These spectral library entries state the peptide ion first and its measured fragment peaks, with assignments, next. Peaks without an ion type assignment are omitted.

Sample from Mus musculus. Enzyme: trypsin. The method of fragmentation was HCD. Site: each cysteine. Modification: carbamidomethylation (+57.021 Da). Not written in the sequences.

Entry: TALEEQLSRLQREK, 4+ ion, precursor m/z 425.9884
101.071 : 39 Q immonium
102.055 : 22 E immonium
129.103 : 37 y1-H2O
130.087 : 15 y1-NH3
145.097 : 100 a2
147.113 : 21 y1
157.134 : 26 int AL-CO
173.092 : 44 b2
173.129 : 6 int LS-CO
185.129 : 7 int AL
201.124 : 6 int LS
215.139 : 34 int LE-CO
240.098 : 9 int EQ-H2O
243.134 : 19 int LE
258.109 : 3 int EQ
286.176 : 7 b3
432.257 : 3 y3
458.770 : 31 y7++
515.316 : 28 y8++
570.831 : 23 y9-NH3++
579.342 : 21 y9++
626.344 : 9 b11-H2O++
634.858 : 11 y10-H2O++
643.863 : 36 y10++
673.397 : 6 y5
699.380 : 12 y11-H2O++
699.875 : 16 y11-NH3++
708.383 : 33 y11++
764.922 : 3 y12++
Posterior probability: 99%

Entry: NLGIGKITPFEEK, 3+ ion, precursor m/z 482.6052
102.055 : 7 E immonium
120.081 : 9 F immonium
129.102 : 77 y1-H2O
130.086 : 20 y1-NH3
143.118 : 34 int LG-CO
147.113 : 24 y1
171.113 : 11 int LG
186.124 : 46 int GK
187.144 : 14 int IT-CO
197.128 : 4 int IT-H2O
200.139 : 100 a2
211.108 : 7 b2-NH3
215.139 : 6 int IT
217.133 : 13 int PF-CO
228.134 : 24 b2
245.128 : 15 int PF
258.145 : 23 y2-H2O
276.155 : 18 y2
277.118 : 5 int FE
285.155 : 6 b3
299.208 : 6 int IGK
325.163 : 11 y5++
346.176 : 4 int TPF
374.171 : 16 int PFE
387.187 : 18 y3-H2O
400.255 : 4 int GKIT
405.197 : 9 y3
475.218 : 7 int TPFE
503.213 : 12 int PFEE
524.787 : 5 y9++
552.266 : 16 y4
609.839 : 6 y11++
631.308 : 6 y5-H2O
649.318 : 66 y5
732.355 : 6 y6-H2O
750.366 : 32 y6
845.438 : 4 y7-H2O
863.450 : 23 y7
1048.566 : 10 y9
Posterior probability: 99%

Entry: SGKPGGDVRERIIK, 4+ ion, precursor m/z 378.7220
117.066 : 4 a2
129.102 : 100 y1-H2O
130.086 : 11 y1-NH3
145.061 : 2 b2
147.113 : 11 y1
212.103 : 4 int PGG
230.077 : 2 int GGD
255.145 : 3 b3-H2O
260.197 : 3 y2
305.203 : 22 y7+++
327.130 : 21 int PGGD
413.910 : 7 y11+++
448.295 : 3 y7-H2O++
448.788 : 8 y7-NH3++
457.301 : 33 y7++
543.325 : 1 y9++
543.827 : 2 y9++ iso1
562.830 : 2 y10-H2O++
563.325 : 5 y10-NH3++
571.836 : 22 y10++
599.279 : 2 b7
611.357 : 1 y11-H2O++
611.852 : 4 y11-NH3++
620.362 : 10 y11++
Posterior probability: 99%

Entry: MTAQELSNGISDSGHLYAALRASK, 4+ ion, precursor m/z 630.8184
101.071 : 26 Q immonium
102.056 : 14 E immonium
104.053 : 30 M immonium
110.072 : 45 H immonium
129.103 : 100 y1-H2O
130.087 : 23 y1-NH3
136.076 : 50 Y immonium
147.113 : 42 y1
172.072 : 8 int NG
173.129 : 21 int LS-CO
195.088 : 6 int GH
200.103 : 26 int AQ
201.124 : 20 int LS
202.082 : 6 int SN
205.101 : 19 a2
215.085 : 22 b2-H2O
215.139 : 44 int EL-CO
233.095 : 29 b2
240.099 : 13 int QE-H2O
240.134 : 8 int GIS-H2O
243.134 : 26 int EL
258.109 : 7 int QE
258.146 : 6 int GIS
259.104 : 8 int SNG
282.120 : 6 int SGH
286.122 : 14 b3-H2O
301.150 : 6 int TAQ
329.146 : 18 int AQE
432.191 : 6 b4
561.233 : 7 b5
565.330 : 7 y10++
593.838 : 6 y11++
637.353 : 29 y12++
645.405 : 18 y6
716.441 : 30 y7
729.876 : 7 y14-NH3++
738.383 : 85 y14++
823.436 : 14 y16++
879.504 : 56 y8
915.460 : 7 y18-NH3++
992.585 : 18 y9
Posterior probability: 99%

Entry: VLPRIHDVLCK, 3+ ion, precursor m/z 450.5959
110.072 : 10 H immonium
129.102 : 30 y1-H2O
130.086 : 20 y1-NH3
133.043 : 25 C(cam) immonium
147.113 : 24 y1
185.165 : 100 a2
187.108 : 3 int DV-CO
213.160 : 13 b2
215.103 : 4 int DV
254.161 : 14 int PR
274.122 : 7 int LC
289.133 : 14 y2-H2O
290.117 : 11 y2-NH3
307.143 : 66 y2
367.245 : 4 int LPR
379.878 : 7 y9+++
416.245 : 14 b7++
420.227 : 16 y3
504.303 : 9 int PRIH
519.295 : 12 y4
560.801 : 3 y9-NH3++
569.313 : 39 y9++
619.330 : 64 int PRIHD
625.857 : 3 y10++
626.358 : 3 y10++ iso1
634.321 : 7 y5
718.399 : 28 int PRIHDV
803.488 : 18 a7
831.483 : 34 b7
Posterior probability: 99%